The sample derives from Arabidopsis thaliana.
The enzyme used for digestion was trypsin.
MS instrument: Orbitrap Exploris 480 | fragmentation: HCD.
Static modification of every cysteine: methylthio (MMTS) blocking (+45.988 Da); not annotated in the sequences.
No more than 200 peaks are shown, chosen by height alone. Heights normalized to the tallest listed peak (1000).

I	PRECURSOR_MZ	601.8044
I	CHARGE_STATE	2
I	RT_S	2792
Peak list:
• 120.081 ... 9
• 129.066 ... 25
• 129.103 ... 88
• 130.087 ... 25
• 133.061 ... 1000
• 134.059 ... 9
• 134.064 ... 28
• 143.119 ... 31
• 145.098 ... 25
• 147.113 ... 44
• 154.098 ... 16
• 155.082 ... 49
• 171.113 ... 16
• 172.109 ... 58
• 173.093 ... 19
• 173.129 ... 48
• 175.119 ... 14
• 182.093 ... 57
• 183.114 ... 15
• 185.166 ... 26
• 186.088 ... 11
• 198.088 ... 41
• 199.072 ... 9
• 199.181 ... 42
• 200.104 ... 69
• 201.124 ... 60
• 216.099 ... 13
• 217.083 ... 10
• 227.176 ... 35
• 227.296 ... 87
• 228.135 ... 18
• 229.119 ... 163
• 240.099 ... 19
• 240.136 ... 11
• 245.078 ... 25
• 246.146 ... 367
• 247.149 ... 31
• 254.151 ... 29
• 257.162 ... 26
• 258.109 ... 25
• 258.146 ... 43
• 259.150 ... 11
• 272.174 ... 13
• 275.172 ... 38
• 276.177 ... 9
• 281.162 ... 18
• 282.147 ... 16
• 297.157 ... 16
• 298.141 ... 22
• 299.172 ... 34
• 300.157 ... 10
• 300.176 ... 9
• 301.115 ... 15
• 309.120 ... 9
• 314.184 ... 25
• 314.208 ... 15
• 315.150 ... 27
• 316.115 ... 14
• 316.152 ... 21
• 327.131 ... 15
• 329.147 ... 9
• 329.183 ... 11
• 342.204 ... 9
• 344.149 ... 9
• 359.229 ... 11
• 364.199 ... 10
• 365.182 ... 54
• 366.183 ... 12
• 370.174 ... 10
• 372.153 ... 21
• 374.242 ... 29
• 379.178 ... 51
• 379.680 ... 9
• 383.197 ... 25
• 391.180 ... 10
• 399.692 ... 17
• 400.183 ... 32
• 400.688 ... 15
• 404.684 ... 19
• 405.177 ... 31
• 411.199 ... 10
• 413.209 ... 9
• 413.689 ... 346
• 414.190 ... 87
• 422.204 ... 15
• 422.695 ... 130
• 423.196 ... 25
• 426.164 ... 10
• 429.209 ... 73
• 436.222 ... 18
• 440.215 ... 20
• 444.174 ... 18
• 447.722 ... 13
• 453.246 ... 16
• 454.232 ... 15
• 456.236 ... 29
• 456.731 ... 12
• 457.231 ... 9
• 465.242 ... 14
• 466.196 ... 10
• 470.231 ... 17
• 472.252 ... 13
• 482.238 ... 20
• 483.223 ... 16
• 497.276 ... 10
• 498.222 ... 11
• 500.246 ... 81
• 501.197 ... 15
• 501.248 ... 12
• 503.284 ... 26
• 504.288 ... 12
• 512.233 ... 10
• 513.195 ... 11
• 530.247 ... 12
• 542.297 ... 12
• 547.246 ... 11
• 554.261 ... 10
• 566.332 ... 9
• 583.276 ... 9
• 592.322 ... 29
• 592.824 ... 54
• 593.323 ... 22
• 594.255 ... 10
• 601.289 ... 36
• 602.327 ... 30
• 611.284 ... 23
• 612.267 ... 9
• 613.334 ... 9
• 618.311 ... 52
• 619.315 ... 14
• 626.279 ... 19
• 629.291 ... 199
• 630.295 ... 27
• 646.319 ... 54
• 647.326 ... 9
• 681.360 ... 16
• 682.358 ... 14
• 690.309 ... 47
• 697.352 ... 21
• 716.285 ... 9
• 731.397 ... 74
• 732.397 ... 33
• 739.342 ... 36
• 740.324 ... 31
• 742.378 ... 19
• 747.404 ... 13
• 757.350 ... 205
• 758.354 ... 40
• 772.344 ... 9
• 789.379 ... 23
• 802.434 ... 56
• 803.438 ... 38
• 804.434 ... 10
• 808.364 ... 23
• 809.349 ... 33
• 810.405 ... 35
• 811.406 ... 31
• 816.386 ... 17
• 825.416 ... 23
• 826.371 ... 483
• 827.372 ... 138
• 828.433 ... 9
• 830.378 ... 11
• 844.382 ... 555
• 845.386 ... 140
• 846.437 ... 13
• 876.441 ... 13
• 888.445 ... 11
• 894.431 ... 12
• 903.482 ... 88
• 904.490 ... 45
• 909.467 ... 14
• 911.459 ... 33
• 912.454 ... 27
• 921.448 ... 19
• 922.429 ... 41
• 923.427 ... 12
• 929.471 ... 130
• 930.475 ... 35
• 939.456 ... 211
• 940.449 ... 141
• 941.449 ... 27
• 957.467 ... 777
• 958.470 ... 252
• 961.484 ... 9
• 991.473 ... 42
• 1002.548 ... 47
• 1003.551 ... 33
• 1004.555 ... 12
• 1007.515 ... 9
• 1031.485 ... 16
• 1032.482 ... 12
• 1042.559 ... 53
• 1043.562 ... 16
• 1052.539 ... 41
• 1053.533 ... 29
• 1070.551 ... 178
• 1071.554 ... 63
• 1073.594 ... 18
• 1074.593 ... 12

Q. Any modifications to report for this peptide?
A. Negative.

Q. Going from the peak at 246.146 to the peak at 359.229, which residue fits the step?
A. The spacing comes out at 113.083. That corresponds to leucine or isoleucine (L/I), residue mass 113.084.

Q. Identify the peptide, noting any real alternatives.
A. KGQDAEQSLLN
Chance of being right: 99%

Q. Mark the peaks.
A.
133.061 y1
246.146 y2
359.229 y3
314.184 b3
429.209 b4
500.246 b5
629.291 b6
315.150 b6++
757.350 b7
379.178 b7++
844.382 b8
422.695 b8++
957.467 b9
1070.551 b10
228.135 y2-H2O
229.119 y2-NH3
342.204 y3-NH3
297.157 b3-NH3
411.199 b4-H2O
482.238 b5-H2O
483.223 b5-NH3
611.284 b6-H2O
612.267 b6-NH3
739.342 b7-H2O
740.324 b7-NH3
370.174 b7-H2O++
826.371 b8-H2O
413.689 b8-H2O++
939.456 b9-H2O
470.231 b9-H2O++
1052.539 b10-H2O
472.252 a5
816.386 a8
929.471 a9
1042.559 a10
173.129 internal SL-CO
183.114 internal SL-H2O
186.088 internal GQ
198.088 internal QS-H2O
199.181 internal LL-CO
201.124 internal SL
216.099 internal QS
227.176 internal LL
240.099 internal EQ-H2O
258.109 internal EQ
301.115 internal GQD
314.208 internal SLL
316.115 internal DAE
329.147 internal AEQ
329.183 internal QSL
372.153 internal GQDA
444.174 internal QDAE
134.064 y1 iso1
247.149 y2 iso1
379.680 b7++ iso1
414.190 b8-H2O++ iso1
423.196 b8++ iso1
501.248 b5 iso1
630.295 b6 iso1
758.354 b7 iso1
827.372 b8-H2O iso1
845.386 b8 iso1
930.475 a9 iso1
958.470 b9 iso1
1043.562 a10 iso1
1071.554 b10 iso1

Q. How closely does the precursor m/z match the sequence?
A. With a calculated m/z of 601.8042, the error comes to +0.3 ppm.